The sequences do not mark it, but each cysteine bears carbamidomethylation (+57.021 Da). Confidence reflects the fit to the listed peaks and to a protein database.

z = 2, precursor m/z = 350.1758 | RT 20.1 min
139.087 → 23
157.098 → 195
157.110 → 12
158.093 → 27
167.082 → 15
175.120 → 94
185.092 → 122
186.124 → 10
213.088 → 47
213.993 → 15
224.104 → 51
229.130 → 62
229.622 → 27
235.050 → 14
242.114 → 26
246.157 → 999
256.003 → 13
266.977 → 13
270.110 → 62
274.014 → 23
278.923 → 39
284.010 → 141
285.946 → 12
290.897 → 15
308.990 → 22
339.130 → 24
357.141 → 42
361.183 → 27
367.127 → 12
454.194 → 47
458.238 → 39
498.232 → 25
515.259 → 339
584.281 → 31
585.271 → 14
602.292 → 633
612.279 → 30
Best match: PSGPDAR
Confidence in the match: 99%
Lower-ranked matches: none
Chemical formula: C28H46N10O11
Monoisotopic mass: 698.3348 Da
Error: +3.3 ppm
Cleavages seen: 6 of 6
Source protein: Phosphoethanolamine/phosphocholine phosphatase (PHOSPHO1, Q8TCT1)
Taxon: Homo sapiens
Measured neutral mass: 698.337 Da
Fragment ions:
mz,ion
175.120,y(1)+
246.157,y(2)+
361.183,y(3)+
458.238,y(4)+
229.622,y(4)++
515.259,y(5)+
602.292,y(6)+
185.092,b(2)+
242.114,b(3)+
454.194,b(5)+
157.110,y(1)-H2O+
158.093,y(1)-NH3+
229.130,y(2)-NH3+
498.232,y(5)-NH3+
584.281,y(6)-H2O+
167.082,b(2)-H2O+
224.104,b(3)-H2O+
157.098,a(2)+
213.088,int PD
270.110,int GPD
357.141,int SGPD

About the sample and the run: The sample under study is from Homo sapiens. How were the ions fragmented? By HCD.